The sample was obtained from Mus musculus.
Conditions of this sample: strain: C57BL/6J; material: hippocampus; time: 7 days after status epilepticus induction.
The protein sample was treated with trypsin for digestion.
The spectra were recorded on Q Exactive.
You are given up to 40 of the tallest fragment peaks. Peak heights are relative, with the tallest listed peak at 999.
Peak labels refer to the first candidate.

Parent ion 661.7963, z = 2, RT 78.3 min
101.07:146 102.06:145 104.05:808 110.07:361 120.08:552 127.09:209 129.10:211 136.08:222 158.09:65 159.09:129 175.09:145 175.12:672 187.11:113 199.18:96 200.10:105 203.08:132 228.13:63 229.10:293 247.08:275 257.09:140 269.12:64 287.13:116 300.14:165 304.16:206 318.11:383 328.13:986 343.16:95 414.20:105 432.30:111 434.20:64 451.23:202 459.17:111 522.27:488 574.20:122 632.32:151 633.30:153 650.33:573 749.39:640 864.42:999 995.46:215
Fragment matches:
y1 +R	175.12
y2 +E	304.16
y3 +F	451.23
y4 +A	522.27
y5 +Q	650.33
y6 +V	749.39
y7 +D	864.42
y8 +M	995.46
b2 +C[Pyro-carbamidomethyl]L	257.09
b3 +A	328.13
b4 +M	459.17
b5 +D	574.20
y1-NH3	158.09
y2-NH3	287.13
y3-NH3	434.20
y5-H2O	632.32
y5-NH3	633.30
a2	229.10
a3	300.14
AM-CO internal	175.09
QA internal	200.10
AM internal	203.08
VQ internal	228.13
MD internal	247.08
AMD internal	318.11
DVQ internal	343.16
DVQA internal	414.20
immonium Q	101.07
immonium E	102.06
immonium M	104.05
immonium F	120.08
Top hit: C[Pyro-carbamidomethyl]LAMDVQAFER (prob. 75%); other (prob. 25%)